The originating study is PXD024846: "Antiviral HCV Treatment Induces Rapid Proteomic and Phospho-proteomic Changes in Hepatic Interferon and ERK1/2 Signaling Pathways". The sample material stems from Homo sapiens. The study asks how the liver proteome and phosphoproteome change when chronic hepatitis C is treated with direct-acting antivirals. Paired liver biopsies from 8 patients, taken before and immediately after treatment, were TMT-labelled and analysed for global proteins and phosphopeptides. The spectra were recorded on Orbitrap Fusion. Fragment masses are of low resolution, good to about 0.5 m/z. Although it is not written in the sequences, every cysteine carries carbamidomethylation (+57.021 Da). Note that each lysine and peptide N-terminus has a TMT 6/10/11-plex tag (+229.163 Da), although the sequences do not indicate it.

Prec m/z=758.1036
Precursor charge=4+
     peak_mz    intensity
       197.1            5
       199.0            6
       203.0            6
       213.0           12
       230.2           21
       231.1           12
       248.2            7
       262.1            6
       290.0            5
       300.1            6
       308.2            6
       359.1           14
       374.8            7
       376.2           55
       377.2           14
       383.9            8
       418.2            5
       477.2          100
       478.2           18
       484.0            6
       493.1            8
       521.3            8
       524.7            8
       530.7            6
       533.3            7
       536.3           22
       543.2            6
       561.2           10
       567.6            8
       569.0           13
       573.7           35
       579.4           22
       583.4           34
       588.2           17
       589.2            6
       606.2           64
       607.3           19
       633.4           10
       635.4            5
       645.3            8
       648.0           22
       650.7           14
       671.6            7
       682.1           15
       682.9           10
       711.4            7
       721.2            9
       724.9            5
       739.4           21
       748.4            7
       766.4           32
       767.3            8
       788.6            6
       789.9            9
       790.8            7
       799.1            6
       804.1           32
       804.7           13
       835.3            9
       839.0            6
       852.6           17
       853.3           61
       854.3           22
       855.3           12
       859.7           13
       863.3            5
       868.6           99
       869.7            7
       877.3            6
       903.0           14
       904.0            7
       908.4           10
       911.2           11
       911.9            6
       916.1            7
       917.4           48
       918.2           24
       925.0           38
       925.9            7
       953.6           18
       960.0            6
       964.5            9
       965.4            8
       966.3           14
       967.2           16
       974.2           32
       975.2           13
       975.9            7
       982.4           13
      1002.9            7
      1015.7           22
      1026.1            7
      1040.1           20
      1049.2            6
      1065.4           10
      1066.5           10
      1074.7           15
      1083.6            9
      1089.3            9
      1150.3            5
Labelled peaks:
| m/z | ion |
|---|---|
| 376.2 | y1 +K |
| 477.2 | y2 +T |
| 606.2 | y3 +E |
| 766.4 | y4 +C |
| 853.3 | y5 +S |
| 982.4 | y6 +E |
| 359.1 | b1 +E |
| 561.2 | b3 +TT |
| 721.2 | b4 +C |
| 583.4 | b6 2+ +SK |
| 648.0 | b7 2+ +E |
| 917.4 | b11 2+ |
| 974.2 | b12 2+ +L |
| 835.3 | y5-H2O |
| 1065.4 | y7-H2O |
| 1066.5 | y7-NH3 |
| 543.2 | b3-H2O |
| 739.4 | b9-H3PO4 2+ |
| 804.1 | b10-H3PO4 2+ |
| 908.4 | b11-H2O 2+ |
| 925.0 | b12-H3PO4 2+ |
| 975.9 | b13-H3PO4 2+ |
| 1040.1 | b14-H3PO4 2+ |
| 533.3 | a3 |
| 868.6 | y12 2+ or b11-H3PO4 2+ |
| 1083.6 | b15-H3PO4 2+ or y7 |
| 377.2 | y1 iso1 |
| 478.2 | y2 iso1 |
| 607.3 | y3 iso1 |
| 767.3 | y4 iso1 |
| 854.3 | y5 iso1 |
Hits: {"ETTCSKES(ph)NEELTESCETK": "85%", "ETTCS(ph)KESNEELTESCETK": "15%"}
Mods: phosphorylation on S8; Theoretical neutral mass: 3028.3863 Da; Explained intensity: 55%; Backbone bonds with an ion: 13 of 18; Protein's organism: Homo sapiens